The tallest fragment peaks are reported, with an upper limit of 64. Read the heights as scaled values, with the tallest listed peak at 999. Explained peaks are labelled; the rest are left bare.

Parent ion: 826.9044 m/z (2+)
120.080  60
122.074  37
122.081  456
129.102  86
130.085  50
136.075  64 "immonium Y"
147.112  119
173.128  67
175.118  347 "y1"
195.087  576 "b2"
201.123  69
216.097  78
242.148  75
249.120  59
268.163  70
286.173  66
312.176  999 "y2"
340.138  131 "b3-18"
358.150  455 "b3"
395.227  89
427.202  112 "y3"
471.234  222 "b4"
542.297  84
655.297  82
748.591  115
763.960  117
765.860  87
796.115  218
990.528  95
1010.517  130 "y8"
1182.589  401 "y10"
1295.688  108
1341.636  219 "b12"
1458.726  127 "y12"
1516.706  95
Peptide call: HGYIGDLEIIDDHR
Estimated confidence: near certain, 99%
Chemical formula: C72H109N21O24; Monoisotopic mass: 1651.7954 Da; Matched intensity: 61%; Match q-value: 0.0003; Measured neutral mass: 1651.794 Da

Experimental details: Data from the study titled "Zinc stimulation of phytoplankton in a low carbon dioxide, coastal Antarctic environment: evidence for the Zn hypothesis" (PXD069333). Experimental condition: organism: marine phytoplankton community (marine metagenome); material: seawater particulate biomass on GFF filter; setting: coastal Antarctic surface ocean, shipboard incubation. Digested with trypsin. MS/MS acquired on Orbitrap Fusion.